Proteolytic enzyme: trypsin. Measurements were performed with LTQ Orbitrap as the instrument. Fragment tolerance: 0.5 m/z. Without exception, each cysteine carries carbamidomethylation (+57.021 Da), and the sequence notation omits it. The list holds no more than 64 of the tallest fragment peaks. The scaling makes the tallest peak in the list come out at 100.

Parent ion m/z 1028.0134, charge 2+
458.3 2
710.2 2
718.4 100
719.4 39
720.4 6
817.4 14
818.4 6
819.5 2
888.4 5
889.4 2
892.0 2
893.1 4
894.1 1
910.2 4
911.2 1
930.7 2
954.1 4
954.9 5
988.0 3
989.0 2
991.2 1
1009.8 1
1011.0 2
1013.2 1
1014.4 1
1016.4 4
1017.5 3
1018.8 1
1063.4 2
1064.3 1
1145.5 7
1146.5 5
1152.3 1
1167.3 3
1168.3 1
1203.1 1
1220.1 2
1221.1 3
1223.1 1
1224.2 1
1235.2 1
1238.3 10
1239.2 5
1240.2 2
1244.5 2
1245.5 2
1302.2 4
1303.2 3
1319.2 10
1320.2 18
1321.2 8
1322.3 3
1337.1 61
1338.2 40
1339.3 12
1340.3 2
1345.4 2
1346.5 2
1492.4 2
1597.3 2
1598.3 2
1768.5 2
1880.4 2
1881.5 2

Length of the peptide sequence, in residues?
It contains 18 residues.

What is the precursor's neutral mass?
The expression (m/z − 1.00728) × 2 evaluates to 2054.012 Da.

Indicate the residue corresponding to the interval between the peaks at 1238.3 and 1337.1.
Subtraction gives 98.8, which matches the residue mass of valine (V) (99.1).

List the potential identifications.
ANDFDFTVEQAVPYGLLR [very strong]

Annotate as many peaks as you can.
718.4 [y6]; 719.4 [y6 M+1]; 817.4 [y7]; 818.4 [y7 M+1]; 888.4 [y8]; 889.4 [y8 M+1]; 893.1 [b8-NH3]; 894.1 [b8-NH3 M+1]; 910.2 [b8]; 911.2 [b8 M+1]; 1016.4 [y9]; 1017.5 [y9 M+1]; 1145.5 [y10]; 1146.5 [y10 M+1]; 1167.3 [b10]; 1168.3 [b10 M+1]; 1238.3 [b11]; 1239.2 [b11 M+1]; 1244.5 [y11]; 1245.5 [y11 M+1]; 1319.2 [b12-H2O]; 1320.2 [b12-NH3]; 1321.2 [b12-NH3 M+1]; 1337.1 [b12]; 1338.2 [b12 M+1]

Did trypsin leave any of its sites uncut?
No missed sites.

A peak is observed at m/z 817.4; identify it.
Identity of m/z 817.4: y7 - the last 7 residues (VPYGLLR), charge 1+.